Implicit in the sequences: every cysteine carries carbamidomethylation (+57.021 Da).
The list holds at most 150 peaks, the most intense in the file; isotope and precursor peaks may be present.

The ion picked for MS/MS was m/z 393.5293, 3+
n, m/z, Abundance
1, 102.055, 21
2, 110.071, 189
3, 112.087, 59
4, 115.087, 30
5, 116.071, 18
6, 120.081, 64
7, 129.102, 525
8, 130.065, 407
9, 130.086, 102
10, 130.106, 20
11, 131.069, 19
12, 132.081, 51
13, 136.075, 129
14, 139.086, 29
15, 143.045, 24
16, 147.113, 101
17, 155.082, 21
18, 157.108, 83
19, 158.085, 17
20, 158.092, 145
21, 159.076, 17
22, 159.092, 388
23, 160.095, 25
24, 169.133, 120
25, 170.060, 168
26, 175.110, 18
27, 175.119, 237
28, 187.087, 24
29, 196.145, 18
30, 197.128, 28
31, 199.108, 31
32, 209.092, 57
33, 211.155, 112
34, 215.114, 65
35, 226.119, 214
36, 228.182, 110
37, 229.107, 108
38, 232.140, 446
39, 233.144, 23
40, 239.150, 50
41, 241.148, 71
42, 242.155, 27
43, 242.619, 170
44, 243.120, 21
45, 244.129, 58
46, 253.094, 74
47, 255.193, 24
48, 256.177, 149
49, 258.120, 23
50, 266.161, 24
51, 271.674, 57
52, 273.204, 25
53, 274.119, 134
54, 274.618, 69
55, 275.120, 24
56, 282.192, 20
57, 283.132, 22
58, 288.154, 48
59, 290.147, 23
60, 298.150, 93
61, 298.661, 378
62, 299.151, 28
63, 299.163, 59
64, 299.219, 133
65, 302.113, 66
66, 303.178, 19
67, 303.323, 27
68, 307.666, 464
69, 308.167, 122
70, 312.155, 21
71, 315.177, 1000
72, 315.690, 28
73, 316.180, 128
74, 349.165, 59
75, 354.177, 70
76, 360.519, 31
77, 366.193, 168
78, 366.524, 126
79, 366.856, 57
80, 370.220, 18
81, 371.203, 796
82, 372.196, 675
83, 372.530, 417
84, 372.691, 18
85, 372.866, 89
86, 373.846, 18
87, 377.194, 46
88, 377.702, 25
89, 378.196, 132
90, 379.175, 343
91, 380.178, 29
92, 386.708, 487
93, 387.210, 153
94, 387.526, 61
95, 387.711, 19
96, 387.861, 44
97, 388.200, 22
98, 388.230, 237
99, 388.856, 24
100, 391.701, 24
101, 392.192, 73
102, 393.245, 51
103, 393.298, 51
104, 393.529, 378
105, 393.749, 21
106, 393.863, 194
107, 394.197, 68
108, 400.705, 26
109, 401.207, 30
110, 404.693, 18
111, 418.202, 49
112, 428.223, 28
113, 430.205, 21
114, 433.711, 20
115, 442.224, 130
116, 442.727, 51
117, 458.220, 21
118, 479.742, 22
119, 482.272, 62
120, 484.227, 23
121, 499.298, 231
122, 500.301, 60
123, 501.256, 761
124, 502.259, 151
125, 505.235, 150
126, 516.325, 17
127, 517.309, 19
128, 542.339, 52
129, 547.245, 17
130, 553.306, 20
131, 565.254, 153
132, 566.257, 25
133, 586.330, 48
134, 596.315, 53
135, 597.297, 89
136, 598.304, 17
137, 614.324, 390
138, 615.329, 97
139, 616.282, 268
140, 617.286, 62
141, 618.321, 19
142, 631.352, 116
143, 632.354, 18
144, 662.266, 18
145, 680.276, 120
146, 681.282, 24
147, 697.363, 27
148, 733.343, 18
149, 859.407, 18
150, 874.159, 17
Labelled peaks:
112.087	immonium R-NH3
120.081	b2-NH3²⁺
157.108	y1-H2O
158.092	y1-NH3
159.092	immonium W
160.095	immonium W+i
175.119	y1
215.114	y2-NH3
228.182	a2
232.140	y2
233.144	y2+i
239.150	b2-NH3
241.148	b4-H2O²⁺
256.177	b2
283.132	y4²⁺
298.661	b5-H2O²⁺
299.163	b5-H2O²⁺+i
307.666	b5²⁺
308.167	b5²⁺+i
315.177	y3-CH4SO
316.180	y3-CH4SO+i
354.177	b3-NH3
371.203	b3
372.196	p-CH4SO³⁺
372.530	p-CH4SO³⁺+i
372.691	y6-CH4SO²⁺
372.866	p-CH4SO³⁺+2i
379.175	y3
380.178	y3+i
387.526	p-H2O³⁺
387.861	p-H2O³⁺+i
391.701	b6-H2O²⁺
393.529	p³⁺
393.863	p³⁺+i
394.197	p³⁺+2i
400.705	b6²⁺
404.693	y6²⁺
430.205	internal KDW
482.272	b4-NH3
499.298	b4
500.301	b4+i
501.256	y4-CH4SO
502.259	y4-CH4SO+i
547.245	y4-H2O
565.254	y4
566.257	y4+i
586.330	a5
596.315	b5-H2O
597.297	b5-NH3
598.304	b5-NH3+i
614.324	b5
615.329	b5+i
616.282	y5-CH4SO
617.286	y5-CH4SO+i
662.266	y5-H2O
680.276	y5
681.282	y5+i
859.407	y7-CH4SO
Best candidate: RVDKDWM[+15.9949]GR
Confidence: near certain, 99%
Next best: -
Chemical formula: C49H79N17O15S | Theoretical neutral mass: 1177.5662 Da | Precursor mass error: -0.1 ppm | Intensity explained: 61% | Bond coverage: 7 of 8 | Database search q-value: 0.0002 | Observed mass: 1177.566 Da

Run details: enzyme=trypsin.